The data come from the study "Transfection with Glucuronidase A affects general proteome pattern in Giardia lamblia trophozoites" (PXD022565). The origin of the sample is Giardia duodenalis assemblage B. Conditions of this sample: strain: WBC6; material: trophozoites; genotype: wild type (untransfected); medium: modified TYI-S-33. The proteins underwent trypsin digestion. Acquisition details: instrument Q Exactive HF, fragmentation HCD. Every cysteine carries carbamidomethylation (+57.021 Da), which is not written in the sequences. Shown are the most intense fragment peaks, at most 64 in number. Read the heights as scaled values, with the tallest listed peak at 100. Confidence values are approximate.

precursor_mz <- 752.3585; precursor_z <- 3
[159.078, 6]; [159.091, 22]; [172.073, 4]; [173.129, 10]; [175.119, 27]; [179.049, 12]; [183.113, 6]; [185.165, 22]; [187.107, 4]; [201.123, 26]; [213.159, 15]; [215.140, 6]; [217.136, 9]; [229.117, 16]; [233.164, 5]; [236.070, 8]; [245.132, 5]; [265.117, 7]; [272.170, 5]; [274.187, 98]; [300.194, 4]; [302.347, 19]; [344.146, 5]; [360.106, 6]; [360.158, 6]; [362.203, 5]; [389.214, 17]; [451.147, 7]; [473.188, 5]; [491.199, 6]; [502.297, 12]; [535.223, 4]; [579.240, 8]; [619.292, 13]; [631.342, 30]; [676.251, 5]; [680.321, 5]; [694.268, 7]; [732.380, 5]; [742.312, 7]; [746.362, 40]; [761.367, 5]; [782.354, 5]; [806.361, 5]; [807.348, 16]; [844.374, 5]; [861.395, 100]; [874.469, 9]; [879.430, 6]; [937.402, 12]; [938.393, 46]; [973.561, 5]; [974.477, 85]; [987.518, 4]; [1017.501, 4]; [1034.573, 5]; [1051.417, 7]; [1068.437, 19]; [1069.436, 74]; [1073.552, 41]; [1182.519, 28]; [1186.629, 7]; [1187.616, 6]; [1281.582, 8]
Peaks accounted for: {"y(1)": 175.119, "int(IV-CO)": 185.165, "int(DL-CO)": 201.123, "int(IV)": 213.159, "int(LM-CO)": 217.136, "int(DL)": 229.117, "int(LM)": 245.132, "y(2)": 274.187, "int(LDD)": 344.146, "int(DDE)": 360.106, "int(DLM)": 360.158, "y(3)": 389.214, "b(4)": 451.147, "int(LDDE)": 473.188, "int(DLMM)": 491.199, "y(4)": 502.297, "b(9)++": 535.223, "b(5)": 579.240, "y(5)": 631.342, "b(6)-H2O": 676.251, "b(6)": 694.268, "y(6)": 746.362, "b(7)": 807.348, "y(7)-NH3": 844.374, "y(7)": 861.395, "b(8)": 938.393, "y(8)": 974.477, "b(9)-H2O": 1051.417, "b(9)": 1069.436, "y(9)": 1073.552, "b(10)": 1182.519, "y(10)": 1186.629, "b(11)": 1281.582}
Top hit: N[Deamidated]GDYKDLMMIVLDDEIDVR (fairly confident)
Molecular formula: C96H155N23O35S2; Calculated mass: 2254.0497 Da; Precursor mass error: +1.7 ppm; Source protein: Alpha-7.2 giardin (QR46_4330, A0A132NNN3); Location: 58-76; Measured neutral mass: 2254.054 Da; Residues the ladder does not order: N1-Y4